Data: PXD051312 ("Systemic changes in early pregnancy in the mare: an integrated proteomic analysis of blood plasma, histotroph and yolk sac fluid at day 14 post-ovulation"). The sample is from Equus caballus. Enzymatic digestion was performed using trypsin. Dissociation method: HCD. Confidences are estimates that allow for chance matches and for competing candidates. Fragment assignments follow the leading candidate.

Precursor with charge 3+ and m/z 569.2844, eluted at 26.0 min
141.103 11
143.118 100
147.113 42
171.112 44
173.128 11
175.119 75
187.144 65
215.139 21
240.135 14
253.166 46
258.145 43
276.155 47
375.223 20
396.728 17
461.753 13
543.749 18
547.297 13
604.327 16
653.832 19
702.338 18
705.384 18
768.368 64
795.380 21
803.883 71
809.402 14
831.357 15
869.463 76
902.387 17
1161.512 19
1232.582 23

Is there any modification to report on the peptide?
None to report.

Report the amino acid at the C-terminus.
Lysine, symbol K.

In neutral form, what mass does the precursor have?
1704.831 Da, found by subtracting 1.00728 from the m/z and multiplying the difference by 3.

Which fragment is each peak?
{"147.113": "y1 +K", "276.155": "y2 +E", "375.223": "y3 +V", "604.327": "y5 +TQ", "705.384": "y6 +T", "653.832": "y12++", "768.368": "y14++ +DN", "803.883": "y15++ +A", "171.112": "b2 +VA", "702.338": "y13-NH3++", "795.380": "y15-NH3++", "143.118": "a2", "258.145": "a3"}

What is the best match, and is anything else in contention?
VADNTREGSATTQVEK
Chance of being right: 99%

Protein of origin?
Serpin domain-containing protein (LOC100051301, A0A5F5PZN6), residues 62 to 77.